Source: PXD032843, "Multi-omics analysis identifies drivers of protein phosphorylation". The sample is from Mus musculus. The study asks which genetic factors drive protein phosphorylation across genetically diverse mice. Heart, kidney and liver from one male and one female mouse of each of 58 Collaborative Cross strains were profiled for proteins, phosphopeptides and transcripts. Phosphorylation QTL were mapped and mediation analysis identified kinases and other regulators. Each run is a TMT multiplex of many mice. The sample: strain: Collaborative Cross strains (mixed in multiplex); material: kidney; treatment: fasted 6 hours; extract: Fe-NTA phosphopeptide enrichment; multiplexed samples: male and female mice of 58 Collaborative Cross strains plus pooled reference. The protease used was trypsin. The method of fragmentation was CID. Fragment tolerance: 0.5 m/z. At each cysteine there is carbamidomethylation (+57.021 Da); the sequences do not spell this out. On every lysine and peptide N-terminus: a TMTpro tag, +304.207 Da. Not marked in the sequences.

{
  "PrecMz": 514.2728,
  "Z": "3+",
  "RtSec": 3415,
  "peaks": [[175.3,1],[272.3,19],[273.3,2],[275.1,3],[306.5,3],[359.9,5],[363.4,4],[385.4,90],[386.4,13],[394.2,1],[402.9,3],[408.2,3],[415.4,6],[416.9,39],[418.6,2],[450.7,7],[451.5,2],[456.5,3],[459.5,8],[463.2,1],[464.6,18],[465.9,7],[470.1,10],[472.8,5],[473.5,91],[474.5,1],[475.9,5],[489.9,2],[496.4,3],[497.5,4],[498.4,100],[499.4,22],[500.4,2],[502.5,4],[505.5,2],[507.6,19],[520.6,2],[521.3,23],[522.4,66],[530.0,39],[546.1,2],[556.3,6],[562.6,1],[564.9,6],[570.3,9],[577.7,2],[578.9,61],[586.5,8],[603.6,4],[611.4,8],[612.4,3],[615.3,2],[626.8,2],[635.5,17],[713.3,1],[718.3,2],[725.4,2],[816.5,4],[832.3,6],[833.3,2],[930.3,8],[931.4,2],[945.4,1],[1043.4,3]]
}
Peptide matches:
* SAS[+79.9663]ADNLILPR (confidence 90%)
* S[+79.9663]ASADNLILPR (confidence 10%)
The doubt is over which residue is modified.
PTMs: phosphorylation on S3
Chemical formula: C57[13C]7H111N16[15N]2O23P
Calculated mass: 1539.7983 Da
Precursor mass error: -1.1 ppm
Share of listed intensity explained: 79%
Bond coverage: 6 of 10
Protein: Cyclin-Y (Ccny, Q8BGU5)
Location: 324-334
Precursor neutral mass: 1539.797 Da
Order taken from the database: S1-S3, A4-D5, P10-R11
Fragment ions for the first candidate:
- y2+, 272.3
- y5++, 306.5
- b5-H3PO4++, 359.9
- y6++, 363.4
- y3+, 385.4
- y3+ 13C, 386.4
- b6-H3PO4++, 416.9
- y8++, 456.5
- b6++, 465.9
- b7-H3PO4++, 473.5
- y4+, 498.4
- y4+ 13C, 499.4
- b7++, 522.4
- b8-H3PO4++, 530.0
- b8-H2O++ or b8-NH3++, 570.3
- b8++, 578.9
- b9-H3PO4++, 586.5
- y5+, 611.4
- b9++, 635.5
- b5-H3PO4+, 718.3
- b5+, 816.5
- b6-H3PO4+, 832.3
- b6-H3PO4+ 13C, 833.3
- b6+, 930.3
- b6+ 13C, 931.4
- b7+, 1043.4